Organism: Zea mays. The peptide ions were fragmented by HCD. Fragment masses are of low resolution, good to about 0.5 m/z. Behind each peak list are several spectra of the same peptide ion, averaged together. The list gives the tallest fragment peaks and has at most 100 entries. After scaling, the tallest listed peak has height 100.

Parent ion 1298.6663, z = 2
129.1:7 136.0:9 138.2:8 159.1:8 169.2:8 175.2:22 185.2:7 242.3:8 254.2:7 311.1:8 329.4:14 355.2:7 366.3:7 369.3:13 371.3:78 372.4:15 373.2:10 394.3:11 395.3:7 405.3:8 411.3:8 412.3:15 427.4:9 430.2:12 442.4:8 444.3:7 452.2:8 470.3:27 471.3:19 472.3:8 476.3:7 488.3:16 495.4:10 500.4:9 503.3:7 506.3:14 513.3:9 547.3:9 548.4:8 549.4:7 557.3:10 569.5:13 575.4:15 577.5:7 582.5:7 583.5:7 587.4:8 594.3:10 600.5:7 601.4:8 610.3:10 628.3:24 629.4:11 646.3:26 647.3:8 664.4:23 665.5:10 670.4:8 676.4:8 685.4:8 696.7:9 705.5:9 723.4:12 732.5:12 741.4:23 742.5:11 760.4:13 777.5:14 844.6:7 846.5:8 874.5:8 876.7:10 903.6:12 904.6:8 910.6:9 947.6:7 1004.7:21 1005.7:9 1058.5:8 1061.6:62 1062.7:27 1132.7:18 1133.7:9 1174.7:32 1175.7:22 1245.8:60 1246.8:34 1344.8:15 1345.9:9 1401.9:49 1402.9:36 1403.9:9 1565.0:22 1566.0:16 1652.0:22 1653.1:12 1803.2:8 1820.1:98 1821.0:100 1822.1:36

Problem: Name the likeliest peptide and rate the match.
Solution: SATSTTDLPASYGVALGTGNYVVPVR, 0.99

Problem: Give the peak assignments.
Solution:
y1: 175.2
y3: 371.3
y4: 470.3
y5: 569.5
y6: 732.5
y8: 903.6
y9: 1004.7
y10: 1061.6
y11: 1174.7
y12: 1245.8
y13: 1344.8
y14: 1401.9
y15: 1565.0
y16: 1652.0
y18: 1820.1
y18(2+): 910.6
b2: 159.1
b7: 664.4
b8: 777.5
b9: 874.5
b3-H2O: 242.3
b4-H2O: 329.4
b5-H2O: 430.2
b7-H2O: 646.3
b8-NH3: 760.4
imm Y: 136.0
y3 iso1: 372.4
b7 iso1: 665.5
y8 iso1: 904.6
y9 iso1: 1005.7
y10 iso1: 1062.7
y11 iso1: 1175.7
y12 iso1: 1246.8
y13 iso1: 1345.9
y14 iso1: 1402.9
y15 iso1: 1566.0
y16 iso1: 1653.1
y18 iso1: 1821.0

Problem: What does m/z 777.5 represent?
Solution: The signal at m/z 777.5 corresponds to b8, namely the first 8 residues (SATSTTDL), charge 1+.

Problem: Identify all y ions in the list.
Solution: y1, y3, y4, y5, y6, y8, y9, y10, y11, y12, y13, y14, y15, y16 and y18.